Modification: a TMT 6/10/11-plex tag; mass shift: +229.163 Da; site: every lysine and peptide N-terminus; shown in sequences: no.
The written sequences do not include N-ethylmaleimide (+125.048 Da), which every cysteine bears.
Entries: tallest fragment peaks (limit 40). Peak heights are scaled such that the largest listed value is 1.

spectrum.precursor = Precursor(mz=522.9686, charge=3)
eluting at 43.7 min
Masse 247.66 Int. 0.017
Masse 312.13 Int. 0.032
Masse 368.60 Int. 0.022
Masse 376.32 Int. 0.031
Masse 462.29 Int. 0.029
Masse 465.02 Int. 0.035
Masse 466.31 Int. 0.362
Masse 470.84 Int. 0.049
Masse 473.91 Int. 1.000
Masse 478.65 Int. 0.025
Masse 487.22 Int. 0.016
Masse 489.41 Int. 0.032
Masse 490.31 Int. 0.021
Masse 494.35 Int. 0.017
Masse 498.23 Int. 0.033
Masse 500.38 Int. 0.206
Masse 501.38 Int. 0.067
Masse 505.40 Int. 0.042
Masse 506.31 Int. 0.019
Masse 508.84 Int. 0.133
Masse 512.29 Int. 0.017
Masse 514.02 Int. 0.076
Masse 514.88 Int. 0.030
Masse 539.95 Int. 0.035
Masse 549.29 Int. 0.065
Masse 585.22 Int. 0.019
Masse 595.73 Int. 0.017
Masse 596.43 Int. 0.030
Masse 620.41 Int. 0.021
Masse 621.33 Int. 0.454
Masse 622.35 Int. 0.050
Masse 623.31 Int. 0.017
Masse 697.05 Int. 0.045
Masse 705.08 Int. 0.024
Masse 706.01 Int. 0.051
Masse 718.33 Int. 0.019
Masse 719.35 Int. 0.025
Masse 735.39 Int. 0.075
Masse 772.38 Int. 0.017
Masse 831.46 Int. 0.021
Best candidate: LYDPLLEYRR
Estimated confidence: 0.99
Theoretical neutral mass: 1565.8769 Da
Precursor mass error: +4.5 ppm
Matched intensity: 48%
Backbone bonds with an ion: 3 of 9
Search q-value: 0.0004
Order not fixed by the main ion series: L1-D3, P4-L5, L6-R9
Labelled peaks: {"y7(2+)": 473.91, "b3": 621.33, "b3 13C": 622.35, "b9(2+)": 697.05, "b5": 831.46}

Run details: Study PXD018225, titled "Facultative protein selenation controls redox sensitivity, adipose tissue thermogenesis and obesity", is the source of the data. Origin (species): Mus musculus. The protease used was trypsin. Acquired on LTQ Orbitrap Velos with CID. MS2 resolution: low (0.5 m/z tolerance).